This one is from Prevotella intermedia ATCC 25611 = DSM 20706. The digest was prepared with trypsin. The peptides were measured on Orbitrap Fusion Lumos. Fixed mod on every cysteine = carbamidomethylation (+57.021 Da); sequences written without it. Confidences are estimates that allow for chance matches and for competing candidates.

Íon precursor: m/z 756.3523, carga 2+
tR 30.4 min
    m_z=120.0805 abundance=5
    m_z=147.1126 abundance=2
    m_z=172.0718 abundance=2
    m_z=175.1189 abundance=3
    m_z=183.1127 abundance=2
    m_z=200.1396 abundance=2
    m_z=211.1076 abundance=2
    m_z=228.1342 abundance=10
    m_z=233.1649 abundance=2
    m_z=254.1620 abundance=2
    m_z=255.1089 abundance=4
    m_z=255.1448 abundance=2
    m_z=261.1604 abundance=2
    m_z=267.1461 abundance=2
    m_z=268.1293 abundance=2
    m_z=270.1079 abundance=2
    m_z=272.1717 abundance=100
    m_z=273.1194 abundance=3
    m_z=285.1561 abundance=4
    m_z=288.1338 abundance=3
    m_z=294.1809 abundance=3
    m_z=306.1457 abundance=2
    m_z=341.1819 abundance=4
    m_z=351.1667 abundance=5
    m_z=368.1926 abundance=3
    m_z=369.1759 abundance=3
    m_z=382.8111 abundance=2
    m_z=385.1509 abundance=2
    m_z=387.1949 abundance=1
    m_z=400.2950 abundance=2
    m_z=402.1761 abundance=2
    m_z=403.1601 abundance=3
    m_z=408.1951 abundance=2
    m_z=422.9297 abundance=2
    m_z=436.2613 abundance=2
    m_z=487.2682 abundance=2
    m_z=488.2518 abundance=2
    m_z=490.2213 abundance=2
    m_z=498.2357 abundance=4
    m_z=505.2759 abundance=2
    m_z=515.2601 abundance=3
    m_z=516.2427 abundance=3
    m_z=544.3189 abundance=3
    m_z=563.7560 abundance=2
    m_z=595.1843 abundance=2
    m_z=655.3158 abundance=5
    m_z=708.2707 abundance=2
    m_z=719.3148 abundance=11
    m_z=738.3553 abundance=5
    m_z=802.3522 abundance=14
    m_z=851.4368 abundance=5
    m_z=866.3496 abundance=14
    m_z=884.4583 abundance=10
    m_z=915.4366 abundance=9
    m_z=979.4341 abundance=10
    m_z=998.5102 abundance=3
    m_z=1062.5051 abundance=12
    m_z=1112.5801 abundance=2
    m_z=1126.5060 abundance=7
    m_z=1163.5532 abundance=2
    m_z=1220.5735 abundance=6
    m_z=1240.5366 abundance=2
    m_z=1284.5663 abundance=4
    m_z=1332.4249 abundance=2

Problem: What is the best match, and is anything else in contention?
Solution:
* LNGTFIM[Oxidation]AM[Oxidation]NDPR (confidence 99%)

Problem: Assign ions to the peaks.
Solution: 120.0805 -> imm F, 172.0718 -> internal-NG, 175.1189 -> y1, 200.1396 -> a2, 211.1076 -> b2-NH3, 228.1342 -> b2, 233.1649 -> internal-FI-CO, 254.1620 -> y2-H2O, 255.1089 -> internal-NGT-H2O, 255.1448 -> y2-NH3, 261.1604 -> internal-FI, 267.1461 -> b3-H2O, 268.1293 -> b3-NH3, 272.1717 -> y2, 273.1194 -> internal-NGT, 285.1561 -> b3, 288.1338 -> internal-GTF-H2O, 306.1457 -> internal-GTF, 368.1926 -> b4-H2O, 369.1759 -> b4-NH3, 387.1949 -> y3, 408.1951 -> internal-FIM[Oxidation], 490.2213 -> y8++, 515.2601 -> b5-H2O, 516.2427 -> b5-NH3, 563.7560 -> y9++, 655.3158 -> y6-CH4SO, 719.3148 -> y6, 802.3522 -> y7-CH4SO, 866.3496 -> y7, 915.4366 -> y8-CH4SO, 979.4341 -> y8, 1062.5051 -> y9-CH4SO, 1126.5060 -> y9, 1163.5532 -> y10-CH4SO, 1220.5735 -> y11-CH4SO, 1240.5366 -> b11, 1284.5663 -> y11

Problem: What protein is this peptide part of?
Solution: Aminopeptidase (CTM59_12260, A0A0H5B800), residues 280 to 292 (not unique: other genes encoding it, 6).

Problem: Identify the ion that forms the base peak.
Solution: The peak at m/z 272.1717 is y2: the last 2 residues (PR), charge 1+.

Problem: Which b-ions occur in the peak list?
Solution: b2, b3 and b11.

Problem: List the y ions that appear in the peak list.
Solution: y1, y2, y3, y6, y7, y8, y9 and y11.